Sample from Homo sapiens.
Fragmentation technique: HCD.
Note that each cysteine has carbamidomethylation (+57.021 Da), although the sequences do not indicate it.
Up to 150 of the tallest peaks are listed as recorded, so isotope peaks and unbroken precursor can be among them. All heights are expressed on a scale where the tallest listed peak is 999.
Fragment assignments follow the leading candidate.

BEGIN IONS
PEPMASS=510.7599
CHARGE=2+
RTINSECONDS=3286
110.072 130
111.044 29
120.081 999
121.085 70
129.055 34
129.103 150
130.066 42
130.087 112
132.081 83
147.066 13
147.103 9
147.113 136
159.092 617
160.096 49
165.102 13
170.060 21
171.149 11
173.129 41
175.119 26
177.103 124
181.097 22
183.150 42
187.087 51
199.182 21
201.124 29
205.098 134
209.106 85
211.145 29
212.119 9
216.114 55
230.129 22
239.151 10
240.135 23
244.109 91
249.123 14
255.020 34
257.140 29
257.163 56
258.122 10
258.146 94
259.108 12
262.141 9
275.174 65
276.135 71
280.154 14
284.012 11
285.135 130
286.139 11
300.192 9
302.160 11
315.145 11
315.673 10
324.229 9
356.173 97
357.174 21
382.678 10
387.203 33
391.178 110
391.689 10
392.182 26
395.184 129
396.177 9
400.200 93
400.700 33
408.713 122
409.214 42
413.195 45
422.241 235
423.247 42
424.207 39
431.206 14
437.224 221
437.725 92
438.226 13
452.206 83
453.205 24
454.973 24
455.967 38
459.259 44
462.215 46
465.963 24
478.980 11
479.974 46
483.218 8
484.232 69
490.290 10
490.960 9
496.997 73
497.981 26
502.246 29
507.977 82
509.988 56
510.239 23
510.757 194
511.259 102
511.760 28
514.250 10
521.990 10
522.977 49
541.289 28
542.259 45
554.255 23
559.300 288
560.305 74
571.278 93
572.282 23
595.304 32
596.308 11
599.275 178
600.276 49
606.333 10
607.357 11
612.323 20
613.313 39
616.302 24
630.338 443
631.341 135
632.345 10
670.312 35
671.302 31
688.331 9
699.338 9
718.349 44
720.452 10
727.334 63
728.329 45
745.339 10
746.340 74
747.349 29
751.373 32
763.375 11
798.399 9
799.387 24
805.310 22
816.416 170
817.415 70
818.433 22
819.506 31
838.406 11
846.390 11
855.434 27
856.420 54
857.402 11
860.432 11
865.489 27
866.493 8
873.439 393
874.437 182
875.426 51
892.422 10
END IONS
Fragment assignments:
147.113: y1
275.174: y2
422.241: y3
559.300: y4
280.154: y4²⁺
630.338: y5
315.673: y5²⁺
816.416: y6
408.713: y6²⁺
873.439: y7
437.224: y7²⁺
205.098: b2
391.178: b3
462.215: b4
599.275: b5
746.340: b6
129.103: y1-H2O
130.087: y1-NH3
257.163: y2-H2O
258.146: y2-NH3
541.289: y4-H2O
613.313: y5-NH3
799.387: y6-NH3
400.200: y6-NH3²⁺
856.420: y7-NH3
187.087: b2-H2O
177.103: a2
571.278: a5
718.349: a6
502.246: p-NH3²⁺
510.757: p²⁺
216.114: GW-CO internal
230.129: WA-CO internal
244.109: GW internal
257.140: HF-CO internal
258.122: WA internal
276.135: FQ internal
285.135: HF internal
315.145: GWA internal
356.173: AHF internal
395.184: WAH internal
413.195: HFQ internal
452.206: GWAH internal
484.232: AHFQ internal
110.072: imm. H
120.081: imm. F
159.092: imm. W
121.085: imm. F+i
160.096: imm. W+i
286.139: HF internal+i
357.174: AHF internal+i
392.182: b3+i
400.700: y6-NH3²⁺+i
409.214: y6²⁺+i
423.247: y3+i
437.725: y7²⁺+i
438.226: y7²⁺+2i
511.259: p²⁺+i
511.760: p²⁺+2i
560.305: y4+i
572.282: a5+i
600.276: b5+i
631.341: y5+i
632.345: y5+2i
747.349: b6+i
817.415: y6+i
874.437: y7+i
Sequence: FGWAHFQK
Estimated confidence: almost certain
Modified residues: none
Chemical formula: C51H65N13O10
Calculated monoisotopic mass: 1019.4977 Da
Mass error: +7.4 ppm
Intensity explained: 78%
Protein match: Two pore channel protein 2 (TPCN2, Q8NHX9)
Residues: 147-154
Protein's organism: Homo sapiens
Precursor neutral mass: 1019.505 Da
Order taken from the database: none